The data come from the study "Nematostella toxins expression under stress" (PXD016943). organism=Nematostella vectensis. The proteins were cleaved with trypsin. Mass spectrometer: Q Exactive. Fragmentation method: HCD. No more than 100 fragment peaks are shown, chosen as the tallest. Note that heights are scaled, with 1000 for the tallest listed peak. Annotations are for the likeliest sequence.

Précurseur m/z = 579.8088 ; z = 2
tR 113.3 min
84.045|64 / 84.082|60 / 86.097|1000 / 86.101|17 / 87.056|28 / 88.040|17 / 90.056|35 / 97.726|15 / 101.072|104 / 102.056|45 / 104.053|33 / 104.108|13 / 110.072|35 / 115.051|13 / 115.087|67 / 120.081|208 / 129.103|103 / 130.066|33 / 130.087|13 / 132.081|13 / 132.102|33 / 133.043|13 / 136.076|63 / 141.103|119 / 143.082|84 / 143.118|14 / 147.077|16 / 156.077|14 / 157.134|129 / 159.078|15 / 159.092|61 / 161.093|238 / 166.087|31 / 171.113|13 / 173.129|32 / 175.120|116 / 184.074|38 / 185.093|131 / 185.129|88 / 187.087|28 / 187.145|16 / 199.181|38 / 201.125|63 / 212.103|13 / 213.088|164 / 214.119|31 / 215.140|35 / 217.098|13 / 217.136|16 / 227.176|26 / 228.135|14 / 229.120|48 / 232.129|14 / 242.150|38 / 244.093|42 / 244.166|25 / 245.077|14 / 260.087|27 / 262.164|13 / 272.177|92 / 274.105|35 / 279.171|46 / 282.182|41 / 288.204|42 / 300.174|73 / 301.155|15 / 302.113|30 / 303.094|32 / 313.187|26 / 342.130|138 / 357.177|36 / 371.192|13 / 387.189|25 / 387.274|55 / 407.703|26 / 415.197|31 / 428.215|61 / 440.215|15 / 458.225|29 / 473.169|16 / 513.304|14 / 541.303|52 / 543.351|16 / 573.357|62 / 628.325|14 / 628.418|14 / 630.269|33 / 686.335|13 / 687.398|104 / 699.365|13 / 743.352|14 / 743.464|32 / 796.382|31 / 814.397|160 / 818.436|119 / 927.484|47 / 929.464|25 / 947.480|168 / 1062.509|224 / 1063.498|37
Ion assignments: y1 +A = 90.056, y2 +A = 161.093, y3 +A = 232.129, b2 +AL = 185.129, b3 +Q = 313.187, b4 +D = 428.215, b5 +L = 541.303, b6 +S = 628.325, b7 +A = 699.365, b8 +D = 814.397, b9 +L = 927.484, y2-H2O = 143.082, y3-H2O = 214.119, b8-H2O = 796.382, a2 = 157.134, a5 = 513.304, internal SAD = 274.105, internal LQD = 357.177, internal ADLA = 371.192, internal DLSA = 387.189, imm. Q-NH3 = 84.045, imm. L/I = 86.097, imm. D = 88.040, imm. Q = 101.072
Candidate: ALQDLSADLAAA
Confidence in the match: almost certain
Chemical formula: C49H83N13O19
Calculated monoisotopic mass: 1157.5928 Da
Mass error: +8.8 ppm
Cleavages seen: 10 of 11
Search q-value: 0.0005
Species: Nematostella vectensis
Stretches of unproven order: A1-L2